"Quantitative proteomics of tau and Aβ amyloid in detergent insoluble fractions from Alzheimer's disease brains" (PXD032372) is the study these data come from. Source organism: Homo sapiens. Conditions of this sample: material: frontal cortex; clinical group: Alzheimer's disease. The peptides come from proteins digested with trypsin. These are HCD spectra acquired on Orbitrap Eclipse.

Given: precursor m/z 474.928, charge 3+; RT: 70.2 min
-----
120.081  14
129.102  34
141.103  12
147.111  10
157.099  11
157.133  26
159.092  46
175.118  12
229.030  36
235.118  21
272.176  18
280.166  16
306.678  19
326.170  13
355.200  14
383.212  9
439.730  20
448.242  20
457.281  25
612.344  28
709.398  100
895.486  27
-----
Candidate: ETLAIWPHLSQK
Certainty: 90%
Other possibilities: none
PTMs: none
Elemental formula: C66H103N17O18
Calculated monoisotopic mass: 1421.7667 Da
Cleavages seen: 4 of 11
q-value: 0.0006
From protein: Voltage-dependent R-type calcium channel subunit alpha-1E (CACNA1E, Q15878)
Stretches of unproven order: E1-I5, H8-Q11
Labelled peaks:
-----
120.081  14 "n/a"
129.102  34 "y1-H2O"
141.103  12 "n/a"
147.111  10 "y1"
157.099  11 "n/a"
157.133  26 "n/a"
159.092  46 "imm(W)"
175.118  12 "n/a"
229.030  36 "n/a"
235.118  21 "int. PH"
272.176  18 "n/a"
280.166  16 "n/a"
306.678  19 "y5++"
326.170  13 "b3-H2O"
355.200  14 "y6++"
383.212  9 "n/a"
439.730  20 "y7-NH3++"
448.242  20 "y7++"
457.281  25 "y4-H2O"
612.344  28 "y5"
709.398  100 "y6"
895.486  27 "y7"
-----